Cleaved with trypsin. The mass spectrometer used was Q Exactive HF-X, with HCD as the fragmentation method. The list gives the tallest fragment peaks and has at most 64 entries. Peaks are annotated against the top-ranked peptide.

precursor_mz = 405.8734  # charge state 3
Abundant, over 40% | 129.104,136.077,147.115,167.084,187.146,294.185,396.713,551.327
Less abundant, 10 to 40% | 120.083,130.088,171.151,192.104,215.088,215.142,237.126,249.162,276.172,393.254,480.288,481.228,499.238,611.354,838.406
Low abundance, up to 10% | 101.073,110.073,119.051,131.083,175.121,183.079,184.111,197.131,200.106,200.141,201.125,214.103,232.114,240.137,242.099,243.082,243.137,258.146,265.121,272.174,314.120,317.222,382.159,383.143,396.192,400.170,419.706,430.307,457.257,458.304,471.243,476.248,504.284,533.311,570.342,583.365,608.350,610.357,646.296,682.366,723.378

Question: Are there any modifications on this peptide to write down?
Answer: Negative.

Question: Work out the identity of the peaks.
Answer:
147.115 → y1
294.185 → y2
608.350 → y5
723.378 → y6
838.406 → y7
419.706 → y7++
476.248 → y8++
265.121 → b2
129.104 → y1-H2O
130.088 → y1-NH3
276.172 → y2-H2O
237.126 → a2
120.083 → imm. F
136.077 → imm. Y

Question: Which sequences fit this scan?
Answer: YTIDDADKFK, probability 0.99

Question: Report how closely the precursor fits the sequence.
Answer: Theoretical m/z 405.8679; mass error +13.5 ppm.

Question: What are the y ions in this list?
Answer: y1, y2, y5, y6, y7 and y8.